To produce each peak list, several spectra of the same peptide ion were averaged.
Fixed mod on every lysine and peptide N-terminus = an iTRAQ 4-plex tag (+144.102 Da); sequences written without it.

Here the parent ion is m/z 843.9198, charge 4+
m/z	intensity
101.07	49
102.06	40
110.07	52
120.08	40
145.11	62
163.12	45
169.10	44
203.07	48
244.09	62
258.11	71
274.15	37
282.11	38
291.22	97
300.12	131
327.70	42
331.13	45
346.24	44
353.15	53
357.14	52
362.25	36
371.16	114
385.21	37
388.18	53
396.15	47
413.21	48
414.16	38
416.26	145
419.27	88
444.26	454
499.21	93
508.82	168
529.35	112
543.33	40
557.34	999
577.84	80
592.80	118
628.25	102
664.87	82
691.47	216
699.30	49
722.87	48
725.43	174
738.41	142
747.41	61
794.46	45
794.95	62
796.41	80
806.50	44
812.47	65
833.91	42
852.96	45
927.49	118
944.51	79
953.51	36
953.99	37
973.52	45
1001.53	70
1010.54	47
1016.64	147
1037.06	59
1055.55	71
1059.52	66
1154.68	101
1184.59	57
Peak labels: [(291.22, "y1 +K"), (362.25, "y2 +A"), (419.27, "y3 +G"), (691.47, "y4 +K"), (346.24, "y4(2+)"), (806.50, "y5 +D"), (1016.64, "y7 +PL"), (508.82, "y7(2+)"), (722.87, "y11(2+)"), (796.41, "y12(2+) +F"), (1059.52, "y18(2+)"), (274.15, "b1 +E"), (444.26, "b3 +GL"), (557.34, "b4 +L"), (725.43, "b6 +PA"), (812.47, "b7 +S"), (927.49, "b8 +D"), (1055.55, "b9 +Q"), (1184.59, "b10 +E"), (543.33, "y8-98(2+)"), (747.41, "y12-98(2+)"), (953.51, "y16-98(2+)"), (1010.54, "y18-98(2+)"), (794.46, "b7-18"), (416.26, "a3"), (529.35, "a4"), (169.10, "PA internal"), (203.07, "SD internal"), (244.09, "DQ internal"), (258.11, "QE internal"), (282.11, "PSD-18 internal"), (300.12, "PSD internal"), (331.13, "SDQ internal"), (357.14, "GPSD internal"), (371.16, "PASD internal"), (413.21, "PSDI internal"), (499.21, "PASDQ internal"), (628.25, "PASDQE internal"), (101.07, "Imm-Q"), (102.06, "Imm-E"), (120.08, "Imm-F"), (145.11, "whole tag")]
Possible sequences:
  EGLLPASDQEAGGPSDIFSSSS(+79.97)PLDKGAK [likely]
  EGLLPASDQEAGGPSDIFS(+79.97)SSSPLDKGAK [unlikely]
  EGLLPASDQEAGGPSDIFSS(+79.97)SSPLDKGAK [unlikely]
Taxon: Mus musculus

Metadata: The sample was prepared from Mus musculus. Fragmentation | HCD.